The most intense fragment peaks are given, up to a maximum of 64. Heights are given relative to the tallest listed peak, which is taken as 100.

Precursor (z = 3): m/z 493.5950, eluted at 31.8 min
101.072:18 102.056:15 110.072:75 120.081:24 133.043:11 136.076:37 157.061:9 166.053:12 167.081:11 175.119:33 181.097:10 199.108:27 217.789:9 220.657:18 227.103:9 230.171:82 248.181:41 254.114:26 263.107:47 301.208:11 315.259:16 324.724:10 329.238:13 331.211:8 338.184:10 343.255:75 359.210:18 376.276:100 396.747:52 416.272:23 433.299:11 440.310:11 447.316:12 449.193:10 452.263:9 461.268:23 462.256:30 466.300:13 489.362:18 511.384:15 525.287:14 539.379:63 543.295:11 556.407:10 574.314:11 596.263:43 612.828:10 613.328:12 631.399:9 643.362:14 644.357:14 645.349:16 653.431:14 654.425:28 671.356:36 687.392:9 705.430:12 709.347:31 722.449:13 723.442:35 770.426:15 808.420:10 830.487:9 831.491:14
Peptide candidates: {"(+229.16)-EPSQVIFC(+57.02)NR": 0.99}
PTMs: a TMT 6/10/11-plex tag on the N-terminus and carbamidomethylation on C8
Precursor error: +5.5 ppm
Matched intensity: 27%
Cleavages seen: 7 of 9
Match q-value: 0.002
Protein match: von Hippel-Lindau disease tumor suppressor (Vhl, Q64259)
Residues: 36-45
Species: Rattus norvegicus
Measured neutral mass: 1477.763 Da
Marked peaks:
101.072 18 imm(Q)
102.056 15 imm(E)
110.072 75 none
120.081 24 imm(F)
133.043 11 imm(C(cam))
136.076 37 none
157.061 9 none
166.053 12 none
167.081 11 none
175.119 33 y1
181.097 10 none
199.108 27 none
217.789 9 none
220.657 18 none
227.103 9 none
230.171 82 whole tag
248.181 41 none
254.114 26 none
263.107 47 none
301.208 11 none
315.259 16 none
324.724 10 none
329.238 13 none
331.211 8 none
338.184 10 none
343.255 75 none
359.210 18 b1
376.276 100 none
396.747 52 none
416.272 23 none
433.299 11 none
440.310 11 none
447.316 12 none
449.193 10 y3
452.263 9 none
461.268 23 none
462.256 30 none
466.300 13 none
489.362 18 none
511.384 15 none
525.287 14 b3-H2O
539.379 63 none
543.295 11 b3
556.407 10 none
574.314 11 none
596.263 43 y4
612.828 10 none
613.328 12 none
631.399 9 none
643.362 14 a4
644.357 14 none
645.349 16 none
653.431 14 none
654.425 28 none
671.356 36 b4
687.392 9 none
705.430 12 none
709.347 31 y5
722.449 13 none
723.442 35 none
770.426 15 b5
808.420 10 y6
830.487 9 none
831.491 14 none

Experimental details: The sample was prepared from Rattus norvegicus. Recorded for this sample: material: adenohypophysis; multiplexed conditions: negative control and GnRH (gonadorelin) treated. The digesting enzyme was trypsin. Fragmentation by HCD; spectra measured on Q Exactive HF.